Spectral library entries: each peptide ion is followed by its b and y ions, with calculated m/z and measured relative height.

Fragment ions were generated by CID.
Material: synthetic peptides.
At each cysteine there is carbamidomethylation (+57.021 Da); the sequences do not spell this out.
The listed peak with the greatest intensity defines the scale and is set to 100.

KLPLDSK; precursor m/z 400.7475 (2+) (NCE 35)
147.113 / 2 y1
226.665 / 2 b4^2
234.145 / 67 y2
242.186 / 13 b2
280.158 / 2 y5^2
284.179 / 2 b5^2
327.695 / 2 b6^2
336.700 / 1 y6^2
349.172 / 4 y3
462.256 / 1 y4
559.309 / 100 y5
567.350 / 69 b5
654.382 / 3 b6
672.393 / 29 y6

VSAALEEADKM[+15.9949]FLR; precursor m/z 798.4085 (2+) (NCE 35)
435.271 / 17 y3
582.307 / 25 y4
634.321 / 25 y10^2
669.840 / 33 y11^2
700.351 / 8 b7
705.358 / 42 y12^2
710.402 / 100 y5
711.353 / 25 b13^2
748.874 / 33 y13^2
771.388 / 8 b8
825.429 / 33 y6
886.415 / 42 b9
896.466 / 50 y7
1025.508 / 67 y8
1154.551 / 75 y9
1267.635 / 25 y10
1421.698 / 8 b13

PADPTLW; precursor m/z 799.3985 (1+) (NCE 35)
284.124 / 8 b3
318.181 / 3 y2
381.177 / 2 b4
482.225 / 6 b5
516.282 / 34 y4
595.309 / 100 b6
631.309 / 5 y5

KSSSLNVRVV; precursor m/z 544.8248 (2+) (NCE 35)
216.134 / 5 b2
217.155 / 2 y2
303.166 / 4 b3
373.256 / 12 y3
390.198 / 2 b4
437.261 / 22 y8^2
472.324 / 25 y4
480.777 / 3 y9^2
486.285 / 27 b9^2
503.282 / 7 b5
586.367 / 25 y5
617.325 / 3 b6
699.451 / 14 y6
716.394 / 4 b7
786.483 / 18 y7
872.495 / 2 b8
873.515 / 49 y8
960.547 / 100 y9
971.563 / 4 b9

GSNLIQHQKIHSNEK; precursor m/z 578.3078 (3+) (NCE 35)
239.119 / 1 y4^2
259.104 / 6 b3
307.648 / 3 y5^2
364.190 / 6 y6^2
372.188 / 9 b4
390.198 / 3 y3
428.238 / 4 y7^2
439.728 / 1 b8^2
477.230 / 10 y4
485.272 / 5 b5
492.267 / 10 y8^2
503.775 / 4 b9^2
560.317 / 51 b10^2
613.330 / 3 b6
614.289 / 18 y5
624.826 / 22 y10^2
628.847 / 9 b11^2
672.363 / 14 b12^2
681.368 / 100 y11^2
727.373 / 10 y6
729.384 / 10 b13^2
737.910 / 42 y12^2
750.389 / 10 b7
793.905 / 24 b14^2
794.931 / 38 y13^2
838.447 / 1 y14^2
855.468 / 3 y7
878.448 / 4 b8
983.527 / 3 y8
1006.543 / 1 b9

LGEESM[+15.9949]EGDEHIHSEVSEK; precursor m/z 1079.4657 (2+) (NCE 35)
363.187 / 9 y3
462.256 / 14 y4
591.298 / 14 y5
663.265 / 5 b6
678.330 / 50 y6
740.804 / 9 b13^2
792.308 / 9 b7
815.389 / 100 y7
821.854 / 9 y14^2
848.841 / 9 b15^2
865.370 / 27 y15^2
898.376 / 32 b16^2
928.473 / 50 y8
929.892 / 23 y16^2
941.892 / 14 b17^2
964.356 / 41 b9
994.413 / 18 y17^2
1006.413 / 64 b18^2
1022.924 / 9 y18^2
1065.532 / 45 y9
1194.575 / 68 y10
1230.458 / 36 b11
1309.602 / 14 y11
1343.542 / 59 b12
1366.623 / 55 y12
1480.601 / 36 b13
1495.666 / 23 y13
1567.633 / 14 b14
1696.676 / 18 b15
1795.744 / 41 b16

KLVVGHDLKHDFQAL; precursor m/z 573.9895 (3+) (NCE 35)
203.139 / 9 y2
242.186 / 4 b2
317.705 / 4 b6^2
331.198 / 2 y3
375.219 / 7 b7^2
431.761 / 4 b8^2
440.323 / 4 b4
478.266 / 9 y4
486.269 / 29 y8^2
495.808 / 13 b9^2
497.345 / 4 b5
543.783 / 11 y9^2
564.338 / 18 b10^2
612.312 / 4 y10^2
621.851 / 24 b11^2
634.404 / 2 b6
640.823 / 15 y11^2
690.357 / 16 y12^2
695.385 / 31 b12^2
739.891 / 45 y13^2
749.430 / 13 b7
759.415 / 91 b13^2
794.933 / 65 b14^2
796.433 / 100 y14^2
858.447 / 4 y7
862.515 / 4 b8

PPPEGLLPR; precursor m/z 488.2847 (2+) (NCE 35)
195.113 / 4 b2
272.172 / 3 y2
385.256 / 2 y3
391.232 / 50 y7^2
421.208 / 3 b4
439.758 / 100 y8^2
478.230 / 2 b5
555.361 / 13 y5
684.404 / 4 y6
704.398 / 2 b7
781.457 / 43 y7
878.509 / 6 y8